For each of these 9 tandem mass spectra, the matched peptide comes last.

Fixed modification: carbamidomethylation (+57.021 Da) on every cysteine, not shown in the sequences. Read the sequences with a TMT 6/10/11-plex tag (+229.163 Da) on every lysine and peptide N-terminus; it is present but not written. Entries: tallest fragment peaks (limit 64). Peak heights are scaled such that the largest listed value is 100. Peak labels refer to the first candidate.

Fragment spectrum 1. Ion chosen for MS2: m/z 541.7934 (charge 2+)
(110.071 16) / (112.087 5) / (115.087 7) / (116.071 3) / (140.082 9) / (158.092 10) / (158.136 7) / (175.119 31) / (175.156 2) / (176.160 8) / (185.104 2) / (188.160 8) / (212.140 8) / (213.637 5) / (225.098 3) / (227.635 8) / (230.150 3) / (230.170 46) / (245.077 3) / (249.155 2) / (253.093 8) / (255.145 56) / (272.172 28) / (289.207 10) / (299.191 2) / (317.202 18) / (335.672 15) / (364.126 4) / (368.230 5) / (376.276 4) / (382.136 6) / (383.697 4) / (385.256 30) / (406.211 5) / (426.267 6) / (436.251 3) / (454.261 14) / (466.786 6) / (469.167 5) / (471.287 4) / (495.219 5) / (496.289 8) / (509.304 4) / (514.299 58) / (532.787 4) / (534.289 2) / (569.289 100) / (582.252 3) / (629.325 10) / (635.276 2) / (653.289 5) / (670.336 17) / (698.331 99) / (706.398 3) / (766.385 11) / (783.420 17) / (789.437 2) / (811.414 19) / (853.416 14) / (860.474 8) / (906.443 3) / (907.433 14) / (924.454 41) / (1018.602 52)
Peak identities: 175.119 y(1) +R, 272.172 y(2) +P, 385.256 y(3) +L, 514.299 y(4) +E, 629.325 y(5) +D, 766.385 y(6) +H, 383.697 y(6)++, 317.202 b(1) +S, 454.261 b(2) +H, 569.289 b(3) +D, 698.331 b(4) +E, 811.414 b(5) +L, 406.211 b(5)++, 158.092 y(1)-NH3, 255.145 y(2)-NH3, 368.230 y(3)-NH3, 496.289 y(4)-H2O, 436.251 b(2)-H2O, 289.207 a(1), 426.267 a(2), 670.336 a(4), 783.420 a(5), 532.787 prec-H2O++, 225.098 int(HD-CO), 245.077 int(DE), 253.093 int(HD), 364.126 int(HDE-H2O), 382.136 int(HDE), 495.219 int(HDEL), 110.071 immonium H, 112.087 immonium R-NH3, 230.170 tag ion
First choice: SHDELPR
Confidence: very strong
PTMs: only the fixed ones
Explained intensity: 71%

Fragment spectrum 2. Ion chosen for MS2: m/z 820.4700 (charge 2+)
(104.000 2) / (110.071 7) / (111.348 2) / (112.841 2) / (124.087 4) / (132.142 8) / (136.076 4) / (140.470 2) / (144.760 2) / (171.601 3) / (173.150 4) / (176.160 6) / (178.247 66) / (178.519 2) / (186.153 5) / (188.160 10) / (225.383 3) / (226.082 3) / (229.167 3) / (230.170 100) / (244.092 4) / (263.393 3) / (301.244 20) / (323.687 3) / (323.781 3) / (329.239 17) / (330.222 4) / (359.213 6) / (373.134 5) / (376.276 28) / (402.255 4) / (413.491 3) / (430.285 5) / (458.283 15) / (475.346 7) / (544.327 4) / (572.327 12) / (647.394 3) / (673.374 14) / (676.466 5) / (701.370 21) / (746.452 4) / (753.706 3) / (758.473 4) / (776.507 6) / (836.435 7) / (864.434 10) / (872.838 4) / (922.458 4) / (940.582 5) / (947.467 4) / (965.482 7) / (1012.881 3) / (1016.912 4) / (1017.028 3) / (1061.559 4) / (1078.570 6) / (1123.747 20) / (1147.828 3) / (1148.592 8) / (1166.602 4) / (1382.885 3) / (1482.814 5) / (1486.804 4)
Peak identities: 376.276 y(1) +K, 475.346 y(2) +V, 776.507 y(5) +TIS, 329.239 b(1) +V, 458.283 b(2) +E, 572.327 b(3) +N, 701.370 b(4) +E, 864.434 b(5) +Y, 965.482 b(6) +T, 1078.570 b(7) +I, 947.467 b(6)-H2O, 301.244 a(1), 430.285 a(2), 544.327 a(3), 673.374 a(4), 836.435 a(5), 373.134 int(ENE), 136.076 immonium Y, 230.170 tag ion
First choice: VENEYTISVK
Confidence: very strong
PTMs: only the fixed ones
Explained intensity: 53%

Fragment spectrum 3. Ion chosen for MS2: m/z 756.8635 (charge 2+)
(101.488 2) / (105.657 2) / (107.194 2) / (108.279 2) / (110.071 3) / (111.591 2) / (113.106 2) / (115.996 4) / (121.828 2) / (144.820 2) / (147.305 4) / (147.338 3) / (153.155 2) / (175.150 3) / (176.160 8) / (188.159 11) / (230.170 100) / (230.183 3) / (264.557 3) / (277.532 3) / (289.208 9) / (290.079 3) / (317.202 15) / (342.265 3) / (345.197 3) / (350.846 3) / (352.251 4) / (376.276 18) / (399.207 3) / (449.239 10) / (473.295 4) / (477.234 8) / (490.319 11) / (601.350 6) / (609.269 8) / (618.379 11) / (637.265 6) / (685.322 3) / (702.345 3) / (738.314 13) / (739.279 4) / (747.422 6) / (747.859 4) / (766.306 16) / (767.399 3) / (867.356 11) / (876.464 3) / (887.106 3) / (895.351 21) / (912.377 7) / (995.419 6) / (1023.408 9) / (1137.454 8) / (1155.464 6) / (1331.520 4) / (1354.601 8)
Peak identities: 376.276 y(1) +K, 490.319 y(2) +N, 618.379 y(3) +Q, 747.422 y(4) +E, 876.464 y(5) +E, 317.202 b(1) +S, 477.234 b(2) +C, 637.265 b(3) +C, 766.306 b(4) +E, 895.351 b(5) +E, 1023.408 b(6) +Q, 1137.454 b(7) +N, 473.295 y(2)-NH3, 601.350 y(3)-NH3, 289.208 a(1), 449.239 a(2), 609.269 a(3), 738.314 a(4), 867.356 a(5), 995.419 a(6), 747.859 prec-H2O++, 290.079 int(CE), 230.170 tag ion
First choice: SCCEEQNK
Confidence: very strong
PTMs: only the fixed ones
Explained intensity: 72%

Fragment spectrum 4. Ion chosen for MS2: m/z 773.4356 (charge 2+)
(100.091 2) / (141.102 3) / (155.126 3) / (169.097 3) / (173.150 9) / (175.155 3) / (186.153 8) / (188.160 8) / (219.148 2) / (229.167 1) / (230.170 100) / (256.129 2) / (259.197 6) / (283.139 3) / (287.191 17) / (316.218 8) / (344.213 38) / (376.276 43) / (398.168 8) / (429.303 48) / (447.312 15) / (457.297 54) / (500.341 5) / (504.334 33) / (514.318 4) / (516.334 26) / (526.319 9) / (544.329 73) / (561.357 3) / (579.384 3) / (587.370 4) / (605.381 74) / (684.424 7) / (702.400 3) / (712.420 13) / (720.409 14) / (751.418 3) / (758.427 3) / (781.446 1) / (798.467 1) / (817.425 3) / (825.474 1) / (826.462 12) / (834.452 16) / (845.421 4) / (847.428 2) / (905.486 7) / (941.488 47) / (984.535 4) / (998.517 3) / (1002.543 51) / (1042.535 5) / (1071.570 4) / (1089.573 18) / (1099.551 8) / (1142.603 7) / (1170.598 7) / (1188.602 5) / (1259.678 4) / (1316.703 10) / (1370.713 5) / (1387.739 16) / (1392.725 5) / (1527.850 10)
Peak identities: 376.276 y(1) +K, 447.312 y(2) +A, 504.334 y(3) +G, 605.381 y(4) +T, 720.409 y(5) +D, 834.452 y(6) +N, 905.486 y(7) +A, 1002.543 y(8) +P, 1089.573 y(9) +S, 1259.678 y(11) +GL, 287.191 b(1) +G, 344.213 b(2) +G, 457.297 b(3) +L, 544.329 b(4) +S, 712.420 b(6) +PA, 826.462 b(7) +N, 941.488 b(8) +D, 1042.535 b(9) +T, 1099.551 b(10) +G, 1170.598 b(11) +A, 587.370 y(4)-H2O, 702.400 y(5)-H2O, 817.425 y(6)-NH3, 984.535 y(8)-H2O, 1071.570 y(9)-H2O, 526.319 b(4)-H2O, 259.197 a(1), 316.218 a(2), 429.303 a(3), 516.334 a(4), 684.424 a(6), 798.467 a(7), 1142.603 a(11), 141.102 int(PA-CO), 169.097 int(PA), 256.129 int(SPA), 283.139 int(PAN), 398.168 int(PAND), 230.170 tag ion
First choice: GGLSPANDTGAK
Confidence: very strong
PTMs: only the fixed ones
Explained intensity: 87%

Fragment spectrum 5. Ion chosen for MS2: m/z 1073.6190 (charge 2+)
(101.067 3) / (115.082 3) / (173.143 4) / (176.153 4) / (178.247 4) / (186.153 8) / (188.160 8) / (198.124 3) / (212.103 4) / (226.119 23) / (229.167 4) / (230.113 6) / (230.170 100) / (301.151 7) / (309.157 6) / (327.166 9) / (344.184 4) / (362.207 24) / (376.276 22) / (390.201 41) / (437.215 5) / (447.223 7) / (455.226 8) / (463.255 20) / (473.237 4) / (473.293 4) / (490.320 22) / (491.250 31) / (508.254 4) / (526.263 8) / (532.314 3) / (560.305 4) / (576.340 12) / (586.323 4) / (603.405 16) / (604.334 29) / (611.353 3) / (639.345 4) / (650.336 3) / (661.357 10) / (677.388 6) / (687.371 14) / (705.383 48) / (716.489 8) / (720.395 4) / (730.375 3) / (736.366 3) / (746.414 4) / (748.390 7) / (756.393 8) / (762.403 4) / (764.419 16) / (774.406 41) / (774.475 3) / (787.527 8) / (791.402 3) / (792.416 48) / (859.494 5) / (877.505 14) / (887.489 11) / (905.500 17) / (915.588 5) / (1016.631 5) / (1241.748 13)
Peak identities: 376.276 y(1) +K, 490.320 y(2) +N, 603.405 y(3) +L, 716.489 y(4) +L, 787.527 y(5) +A, 915.588 y(6) +Q, 1016.631 y(7) +T, 1241.748 y(9) +PQ, 390.201 b(1) +C, 491.250 b(2) +T, 604.334 b(3) +L, 705.383 b(4) +T, 792.416 b(5) +S, 905.500 b(6) +I, 473.293 y(2)-NH3, 473.237 b(2)-H2O, 586.323 b(3)-H2O, 687.371 b(4)-H2O, 774.406 b(5)-H2O, 887.489 b(6)-H2O, 362.207 a(1), 463.255 a(2), 576.340 a(3), 677.388 a(4), 764.419 a(5), 877.505 a(6), 198.124 int(PQ-CO), 212.103 int(QT-H2O), 226.119 int(PQ), 230.113 int(QT), 301.151 int(TQA), 309.157 int(PQT-H2O), 327.166 int(PQT), 455.226 int(PQTQ), 526.263 int(PQTQA), 639.345 int(PQTQAL), 230.170 tag ion
First choice: CTLTSIPQTQALLNK
Confidence: very strong
PTMs: only the fixed ones
Explained intensity: 84%

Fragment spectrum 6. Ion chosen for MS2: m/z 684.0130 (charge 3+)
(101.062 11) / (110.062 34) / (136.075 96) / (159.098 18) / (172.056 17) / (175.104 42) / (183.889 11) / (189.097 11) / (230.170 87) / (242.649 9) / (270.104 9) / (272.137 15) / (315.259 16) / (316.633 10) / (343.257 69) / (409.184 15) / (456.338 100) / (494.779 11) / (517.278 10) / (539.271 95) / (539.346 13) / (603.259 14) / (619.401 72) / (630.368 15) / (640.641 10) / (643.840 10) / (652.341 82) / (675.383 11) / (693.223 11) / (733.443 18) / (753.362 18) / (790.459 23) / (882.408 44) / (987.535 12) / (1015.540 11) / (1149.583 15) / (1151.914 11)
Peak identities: 409.184 y(3) +SM(ox)R, 603.259 y(5) +GH, 343.257 b(1) +I, 456.338 b(2) +L, 619.401 b(3) +Y, 733.443 b(4) +N, 790.459 b(5) +G, 539.271 y(5)-CH4SO, 753.362 y(7)-CH4SO, 882.408 y(8)-CH4SO, 987.535 b(7)-H2O, 315.259 a(1), 136.075 immonium Y, 230.170 tag ion
First choice: ILYNGQSVEVDGHSM(ox)R
Confidence: strong
PTMs: oxidation on M15
Explained intensity: 63%

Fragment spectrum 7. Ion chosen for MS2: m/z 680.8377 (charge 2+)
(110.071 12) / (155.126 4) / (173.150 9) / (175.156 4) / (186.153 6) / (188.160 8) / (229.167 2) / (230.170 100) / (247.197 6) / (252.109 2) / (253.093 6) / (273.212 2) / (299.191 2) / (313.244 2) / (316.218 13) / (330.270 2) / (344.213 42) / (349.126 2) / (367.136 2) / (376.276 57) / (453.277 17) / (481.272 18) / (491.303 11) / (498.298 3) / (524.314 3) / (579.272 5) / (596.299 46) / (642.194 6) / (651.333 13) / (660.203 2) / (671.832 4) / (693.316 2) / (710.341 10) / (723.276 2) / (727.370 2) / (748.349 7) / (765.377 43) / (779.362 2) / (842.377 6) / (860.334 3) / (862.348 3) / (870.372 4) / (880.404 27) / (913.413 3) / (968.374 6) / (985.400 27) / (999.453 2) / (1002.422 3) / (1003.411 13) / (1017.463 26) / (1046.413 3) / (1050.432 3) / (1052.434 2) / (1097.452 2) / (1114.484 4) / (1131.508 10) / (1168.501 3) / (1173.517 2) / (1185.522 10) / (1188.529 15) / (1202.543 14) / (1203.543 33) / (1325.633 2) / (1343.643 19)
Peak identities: 376.276 y(1) +K, 491.303 y(2) +D, 651.333 y(3) +C, 765.377 y(4) +N, 880.404 y(5) +D, 1017.463 y(6) +H, 344.213 b(1) +N, 481.272 b(2) +H, 596.299 b(3) +D, 710.341 b(4) +N, 870.372 b(5) +C, 985.400 b(6) +D, 748.349 y(4)-NH3, 999.453 y(6)-H2O, 579.272 b(3)-NH3, 693.316 b(4)-NH3, 968.374 b(6)-NH3, 316.218 a(1), 453.277 a(2), 842.377 a(5), 671.832 prec-H2O++, 253.093 int(HD), 367.136 int(HDN), 110.071 immonium H, 230.170 tag ion
First choice: NHDNCDK
Confidence: very strong
PTMs: only the fixed ones
Explained intensity: 70%

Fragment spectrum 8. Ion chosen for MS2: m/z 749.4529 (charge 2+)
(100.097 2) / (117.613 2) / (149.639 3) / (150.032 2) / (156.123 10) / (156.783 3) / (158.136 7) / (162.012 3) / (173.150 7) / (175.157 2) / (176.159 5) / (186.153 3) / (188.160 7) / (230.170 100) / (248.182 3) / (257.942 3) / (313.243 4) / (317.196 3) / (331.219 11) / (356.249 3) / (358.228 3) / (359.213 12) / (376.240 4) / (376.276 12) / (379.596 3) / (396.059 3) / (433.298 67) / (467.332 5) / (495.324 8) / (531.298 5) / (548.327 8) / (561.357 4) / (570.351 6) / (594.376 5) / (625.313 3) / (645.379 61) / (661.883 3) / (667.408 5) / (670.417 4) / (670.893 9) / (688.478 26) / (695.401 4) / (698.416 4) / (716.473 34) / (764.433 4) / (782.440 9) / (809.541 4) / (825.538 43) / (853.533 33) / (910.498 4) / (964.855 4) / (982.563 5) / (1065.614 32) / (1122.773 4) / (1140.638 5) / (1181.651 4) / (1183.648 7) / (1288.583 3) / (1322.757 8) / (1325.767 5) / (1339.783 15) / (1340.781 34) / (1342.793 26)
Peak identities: 376.276 y(1) +K, 433.298 y(2) +G, 548.327 y(3) +D, 645.379 y(4) +P, 782.440 y(5) +H, 570.351 y(6)++ +K, 359.213 b(1) +E, 716.473 b(2) +K, 853.533 b(3) +H, 1065.614 b(5) +PD, 531.298 y(3)-NH3, 764.433 y(5)-H2O, 331.219 a(1), 688.478 a(2), 825.538 a(3), 467.332 int(KH-CO), 495.324 int(KH), 230.170 tag ion
First choice: EKHPDGK
Confidence: very strong
PTMs: only the fixed ones
Explained intensity: 65%

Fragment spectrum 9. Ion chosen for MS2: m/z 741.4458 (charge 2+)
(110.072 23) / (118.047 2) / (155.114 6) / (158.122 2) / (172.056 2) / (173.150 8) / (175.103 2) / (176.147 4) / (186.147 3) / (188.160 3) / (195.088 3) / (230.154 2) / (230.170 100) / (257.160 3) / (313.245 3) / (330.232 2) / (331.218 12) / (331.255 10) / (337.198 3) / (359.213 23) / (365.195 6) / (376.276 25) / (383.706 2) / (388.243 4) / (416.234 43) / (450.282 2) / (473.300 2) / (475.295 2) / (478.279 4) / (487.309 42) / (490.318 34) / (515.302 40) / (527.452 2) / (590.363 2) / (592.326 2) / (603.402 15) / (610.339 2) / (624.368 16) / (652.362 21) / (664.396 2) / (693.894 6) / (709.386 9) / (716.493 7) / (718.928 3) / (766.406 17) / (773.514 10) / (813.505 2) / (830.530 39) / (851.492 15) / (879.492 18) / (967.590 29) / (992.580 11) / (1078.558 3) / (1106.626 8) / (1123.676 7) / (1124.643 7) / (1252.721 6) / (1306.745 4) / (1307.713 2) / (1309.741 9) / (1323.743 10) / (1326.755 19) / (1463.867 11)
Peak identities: 376.276 y(1) +K, 490.318 y(2) +N, 603.402 y(3) +I, 716.493 y(4) +L, 773.514 y(5) +G, 830.530 y(6) +G, 967.590 y(7) +H, 1123.676 y(9) +GV, 359.213 b(1) +E, 416.234 b(2) +G, 515.302 b(3) +V, 652.362 b(4) +H, 709.386 b(5) +G, 766.406 b(6) +G, 383.706 b(6)++, 879.492 b(7) +L, 992.580 b(8) +I, 1106.626 b(9) +N, 813.505 y(6)-NH3, 331.218 a(1), 388.243 a(2), 487.309 a(3), 624.368 a(4), 851.492 a(7), 195.088 int(HG), 365.195 int(HGGL), 110.072 immonium H, 230.170 tag ion
First choice: EGVHGGLINK
Confidence: very strong
PTMs: only the fixed ones
Explained intensity: 79%

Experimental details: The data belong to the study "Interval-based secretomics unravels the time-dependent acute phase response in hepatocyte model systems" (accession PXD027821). Taxon: Homo sapiens. Proteins were subjected to digestion with trypsin. The instrument used was Q Exactive.